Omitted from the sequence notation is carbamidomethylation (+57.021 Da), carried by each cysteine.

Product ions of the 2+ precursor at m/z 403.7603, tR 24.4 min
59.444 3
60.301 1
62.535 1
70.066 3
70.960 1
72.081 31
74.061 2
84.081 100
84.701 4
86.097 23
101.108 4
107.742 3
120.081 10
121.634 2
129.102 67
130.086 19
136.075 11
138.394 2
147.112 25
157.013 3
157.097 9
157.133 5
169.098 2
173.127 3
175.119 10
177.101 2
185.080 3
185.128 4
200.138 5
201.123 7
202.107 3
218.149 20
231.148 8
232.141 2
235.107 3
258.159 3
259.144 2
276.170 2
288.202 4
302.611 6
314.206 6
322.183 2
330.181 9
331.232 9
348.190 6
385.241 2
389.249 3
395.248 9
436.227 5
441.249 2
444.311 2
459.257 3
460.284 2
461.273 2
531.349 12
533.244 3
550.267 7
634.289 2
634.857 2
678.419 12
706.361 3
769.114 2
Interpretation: KFSLLAK
Confidence: 99%
Lower-ranked matches: n/a
Modifications: none; Molecular formula: C39H67N9O9; Share of listed intensity explained: 68%; Backbone bonds with an ion: 5 of 6; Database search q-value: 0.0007; Organism: Aspergillus brasiliensis; Residues the ladder does not order: S3-L4
Identified fragments: 147.112 [y1+], 218.149 [y2+], 331.232 [y3+], 531.349 [y5+], 678.419 [y6+], 276.170 [b2+], 129.102 [y1-H2O+], 130.086 [y1-NH3+], 200.138 [y2-H2O+], 201.123 [y2-NH3+], 314.206 [y3-NH3+], 258.159 [b2-H2O+], 259.144 [b2-NH3+], 459.257 [b4-NH3+], 101.108 [a1+], 395.248 [prec-NH3++], 330.181 [internal FSL-H2O], 348.190 [internal FSL], 385.241 [internal SLLA], 461.273 [internal FSLL], 84.081 [imm K-NH3], 86.097 [imm L/I], 120.081 [imm F]

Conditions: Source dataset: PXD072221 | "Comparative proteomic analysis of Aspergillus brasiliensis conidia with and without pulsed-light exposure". The sample under study is from Aspergillus brasiliensis CBS 101740. Sample conditions: strain: CBS 101740; material: conidia; treatment: untreated control; dose: 0 J/cm2. The protease here was trypsin. Data were collected on Q Exactive HF.